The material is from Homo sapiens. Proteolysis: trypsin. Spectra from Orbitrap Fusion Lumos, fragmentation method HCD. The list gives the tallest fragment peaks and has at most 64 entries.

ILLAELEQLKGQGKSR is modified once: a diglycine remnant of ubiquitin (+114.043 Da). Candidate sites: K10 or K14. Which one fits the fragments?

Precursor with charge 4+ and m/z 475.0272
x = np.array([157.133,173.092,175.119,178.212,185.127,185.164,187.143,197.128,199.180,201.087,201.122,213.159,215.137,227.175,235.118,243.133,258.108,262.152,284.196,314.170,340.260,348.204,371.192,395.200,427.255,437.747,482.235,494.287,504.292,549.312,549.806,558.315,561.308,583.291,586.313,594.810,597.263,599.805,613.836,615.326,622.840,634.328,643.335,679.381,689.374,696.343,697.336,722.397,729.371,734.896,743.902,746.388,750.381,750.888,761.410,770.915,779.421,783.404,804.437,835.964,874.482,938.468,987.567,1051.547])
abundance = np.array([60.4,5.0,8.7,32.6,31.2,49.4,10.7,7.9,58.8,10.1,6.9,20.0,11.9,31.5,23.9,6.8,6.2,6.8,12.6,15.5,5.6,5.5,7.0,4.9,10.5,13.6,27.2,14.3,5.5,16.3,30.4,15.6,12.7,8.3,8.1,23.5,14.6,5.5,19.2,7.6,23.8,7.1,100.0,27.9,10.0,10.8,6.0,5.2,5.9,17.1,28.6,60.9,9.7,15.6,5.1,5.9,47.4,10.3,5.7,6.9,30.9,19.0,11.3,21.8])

K14 is the modified position, so the peptide reads ILLAELEQLKGQGK(gg)SR. Placement on K14 fits y4 at 561.308, y5 at 689.374 and y6 at 746.388; placement on K10 does not.

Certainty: 99%
Marked peaks: 746.388 [y6]; 157.133 [int LA-CO]; 199.180 [a2]; 779.421 [y13(2+)]; 227.175 [b2]; 185.127 [int LA]; 874.482 [y7]; 549.806 [y9-NH3(2+)]; 743.902 [y12(2+)]; 679.381 [y11(2+)]; 622.840 [y10(2+)]; 613.836 [y10-H2O(2+)]; 734.896 [y12-H2O(2+)]; 549.312 [y9-H2O(2+)]; 558.315 [y9(2+)]; 314.170 [int LAE]; 494.287 [y8(2+)]; 437.747 [y7(2+)]; 561.308 [y4]; 215.137 [int EL-CO]; 987.567 [y8]; 427.255 [int LLAE]; 201.087 [int AE]; 689.374 [y5]; 175.119 [y1]; 371.192 [int LEQ]; 835.964 [y14(2+)]; 262.152 [y2]; 243.133 [int EL]; 258.108 [int EQ]; 729.371 [y6-NH3]; 770.915 [y13-NH3(2+)]; 340.260 [b3]; 504.292 [y3]; 173.092 [int AE-CO]